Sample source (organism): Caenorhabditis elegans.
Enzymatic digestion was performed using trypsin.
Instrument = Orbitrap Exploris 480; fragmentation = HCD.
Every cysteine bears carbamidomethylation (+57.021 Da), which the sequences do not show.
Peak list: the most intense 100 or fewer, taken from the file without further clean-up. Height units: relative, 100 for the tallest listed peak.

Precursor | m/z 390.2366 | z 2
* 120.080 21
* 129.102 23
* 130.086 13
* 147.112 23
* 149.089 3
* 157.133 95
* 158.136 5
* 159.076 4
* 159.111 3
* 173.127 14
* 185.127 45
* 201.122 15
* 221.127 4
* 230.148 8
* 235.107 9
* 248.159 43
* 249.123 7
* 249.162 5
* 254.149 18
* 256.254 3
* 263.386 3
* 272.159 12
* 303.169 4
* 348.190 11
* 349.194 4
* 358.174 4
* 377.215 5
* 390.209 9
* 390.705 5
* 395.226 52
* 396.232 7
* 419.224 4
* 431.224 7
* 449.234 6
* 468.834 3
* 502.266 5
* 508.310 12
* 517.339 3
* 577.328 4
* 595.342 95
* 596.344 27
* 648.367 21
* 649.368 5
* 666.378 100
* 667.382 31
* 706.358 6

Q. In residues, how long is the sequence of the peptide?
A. It contains 7 residues.

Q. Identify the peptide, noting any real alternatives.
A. LASIFTK
Confidence: confident, 99%
Lower-ranked matches: nothing close

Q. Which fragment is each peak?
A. 147.112 is y1, 248.159 is y2, 395.226 is y3, 508.310 is y4, 595.342 is y5, 666.378 is y6, 185.127 is b2, 272.159 is b3, 129.102 is y1-18, 130.086 is y1-17, 230.148 is y2-18, 377.215 is y3-18, 577.328 is y5-18, 648.367 is y6-18, 254.149 is b3-18, 157.133 is a2, 159.076 is int AS, 173.127 is int SI-28, 201.122 is int SI, 221.127 is int FT-28, 249.123 is int FT, 348.190 is int SIF, 419.224 is int ASIF, 449.234 is int SIFT, 120.080 is Imm-F, 158.136 is a2 iso1, 249.162 is y2 iso1, 349.194 is int SIF iso1, 396.232 is y3 iso1, 596.344 is y5 iso1, 649.368 is y6-18 iso1, 667.382 is y6 iso1